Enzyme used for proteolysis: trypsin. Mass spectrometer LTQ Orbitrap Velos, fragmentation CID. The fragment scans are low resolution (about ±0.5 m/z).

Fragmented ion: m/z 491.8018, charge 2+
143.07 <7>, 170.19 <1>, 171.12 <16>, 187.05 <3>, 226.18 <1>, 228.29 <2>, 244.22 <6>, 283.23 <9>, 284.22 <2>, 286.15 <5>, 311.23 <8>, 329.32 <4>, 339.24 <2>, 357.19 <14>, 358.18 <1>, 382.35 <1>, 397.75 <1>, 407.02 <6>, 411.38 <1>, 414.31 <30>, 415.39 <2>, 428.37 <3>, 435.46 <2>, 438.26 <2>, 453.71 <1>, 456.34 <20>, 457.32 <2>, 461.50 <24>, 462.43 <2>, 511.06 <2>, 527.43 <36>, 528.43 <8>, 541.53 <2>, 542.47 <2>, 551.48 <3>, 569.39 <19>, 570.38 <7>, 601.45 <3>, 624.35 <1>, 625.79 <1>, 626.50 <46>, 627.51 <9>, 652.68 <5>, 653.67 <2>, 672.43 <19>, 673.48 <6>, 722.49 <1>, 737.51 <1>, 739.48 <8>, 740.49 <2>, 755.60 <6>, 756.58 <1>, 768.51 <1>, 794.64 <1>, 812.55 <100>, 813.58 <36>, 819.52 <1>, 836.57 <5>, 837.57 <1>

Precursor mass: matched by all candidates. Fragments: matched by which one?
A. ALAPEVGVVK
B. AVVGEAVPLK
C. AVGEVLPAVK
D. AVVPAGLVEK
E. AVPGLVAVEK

Option: C; peptide: AVGEVLPAVK.

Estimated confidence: near certain
Peak annotations: 812.55: y8, 626.50: y6, 813.58: y8 13C, 527.43: y5, 414.31: y4, 456.34: b5, 569.39: b6, 171.12: b2, 357.19: b4, 627.51: y6 13C, 528.43: y5 13C, 570.38: b6 13C, 407.02: y8^2, 755.60: y7, 836.57: b9, 329.32: a4, 551.48: b6-H2O, 428.37: a5, 438.26: b5-H2O, 457.32: b5 13C, 339.24: b4-H2O, 415.39: y4 13C, 837.57: b9 13C, 358.18: b4 13C, 756.58: y7 13C